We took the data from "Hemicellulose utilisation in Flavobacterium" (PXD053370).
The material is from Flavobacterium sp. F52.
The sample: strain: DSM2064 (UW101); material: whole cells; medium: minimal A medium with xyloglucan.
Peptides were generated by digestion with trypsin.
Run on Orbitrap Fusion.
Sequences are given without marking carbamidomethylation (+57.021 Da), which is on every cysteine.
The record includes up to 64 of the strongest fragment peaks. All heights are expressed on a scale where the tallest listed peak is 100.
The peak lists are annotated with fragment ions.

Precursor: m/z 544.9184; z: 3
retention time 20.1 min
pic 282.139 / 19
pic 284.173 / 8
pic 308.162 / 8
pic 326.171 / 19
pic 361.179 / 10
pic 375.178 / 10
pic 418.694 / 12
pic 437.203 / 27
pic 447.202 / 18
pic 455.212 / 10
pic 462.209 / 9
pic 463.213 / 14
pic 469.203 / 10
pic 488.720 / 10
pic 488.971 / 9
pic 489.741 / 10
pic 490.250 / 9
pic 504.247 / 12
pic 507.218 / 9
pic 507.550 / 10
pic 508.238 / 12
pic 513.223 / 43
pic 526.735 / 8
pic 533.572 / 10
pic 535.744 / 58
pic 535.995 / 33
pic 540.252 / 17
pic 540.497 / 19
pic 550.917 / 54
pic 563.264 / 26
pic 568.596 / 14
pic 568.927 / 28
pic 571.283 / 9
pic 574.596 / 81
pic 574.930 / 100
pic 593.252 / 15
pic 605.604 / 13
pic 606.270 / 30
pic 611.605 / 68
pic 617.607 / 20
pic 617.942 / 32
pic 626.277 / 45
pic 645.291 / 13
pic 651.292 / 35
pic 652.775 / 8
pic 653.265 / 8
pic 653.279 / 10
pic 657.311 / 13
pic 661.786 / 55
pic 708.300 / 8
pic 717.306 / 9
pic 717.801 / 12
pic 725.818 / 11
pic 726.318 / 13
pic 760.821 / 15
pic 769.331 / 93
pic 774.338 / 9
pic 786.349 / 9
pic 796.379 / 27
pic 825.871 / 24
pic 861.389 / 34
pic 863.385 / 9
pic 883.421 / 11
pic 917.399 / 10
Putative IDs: unknown
Precursor neutral mass: 1631.733 Da